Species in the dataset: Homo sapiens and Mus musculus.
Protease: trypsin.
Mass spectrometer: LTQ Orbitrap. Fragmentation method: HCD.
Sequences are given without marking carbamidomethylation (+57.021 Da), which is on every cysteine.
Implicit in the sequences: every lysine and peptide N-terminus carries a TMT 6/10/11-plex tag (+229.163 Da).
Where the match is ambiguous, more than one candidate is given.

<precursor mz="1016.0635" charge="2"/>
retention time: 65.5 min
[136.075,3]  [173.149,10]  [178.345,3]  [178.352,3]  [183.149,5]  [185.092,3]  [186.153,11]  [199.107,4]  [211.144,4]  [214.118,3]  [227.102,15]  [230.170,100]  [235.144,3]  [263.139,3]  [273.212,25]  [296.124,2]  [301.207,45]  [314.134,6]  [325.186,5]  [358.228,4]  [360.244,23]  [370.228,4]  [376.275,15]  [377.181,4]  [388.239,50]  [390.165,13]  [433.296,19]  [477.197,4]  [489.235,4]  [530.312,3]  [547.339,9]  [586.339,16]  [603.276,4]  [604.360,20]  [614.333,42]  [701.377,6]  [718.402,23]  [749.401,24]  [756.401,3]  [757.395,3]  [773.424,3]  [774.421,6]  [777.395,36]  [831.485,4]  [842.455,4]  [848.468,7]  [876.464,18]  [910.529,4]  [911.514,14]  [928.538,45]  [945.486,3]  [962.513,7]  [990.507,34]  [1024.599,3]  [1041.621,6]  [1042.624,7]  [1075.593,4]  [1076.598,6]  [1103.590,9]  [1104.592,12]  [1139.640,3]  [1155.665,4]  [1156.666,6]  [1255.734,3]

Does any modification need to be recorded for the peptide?
Modifications to report: none.

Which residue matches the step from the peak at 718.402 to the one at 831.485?
Here the gap is 113.083, a match for leucine or isoleucine (L/I) with its residue mass of 113.084.

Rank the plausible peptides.
ASPEYVNLPINGNGK (99%)

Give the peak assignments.
intact tag 230.170; b2 388.239; b1 301.207; y7 928.538; b4 614.333; b5 777.395; b7 990.507; a1 273.212; a5 749.401; y5 718.402; a2 360.244; y4 604.360; y2 433.296; b6 876.464; a4 586.339; y1 376.275; internal-PE 227.102; y7-NH3 911.514; internal-PEY 390.165; y3 547.339; b8 1103.590; y8 iso1 1042.624; a6 848.468; a7 962.513; internal-SPE 314.134; y5-NH3 701.377; y8 1041.621; y9 iso1 1156.666; internal-LP-CO 183.149; internal-NLP 325.186; y6 831.485; a8 1075.593; b2-H2O 370.228; y9 1155.665; internal-YVN 377.181; internal-PEYVN 603.276; internal-PE-CO 199.107; internal-PEYV 489.235; internal-LP 211.144; internal-SPEY 477.197; internal-YV 263.139; imm(Y) 136.075; internal-VN 214.118; y8-NH3 1024.599; internal-SP 185.092; y3-NH3 530.312; internal-YV-CO 235.144; internal-SPE-H2O 296.124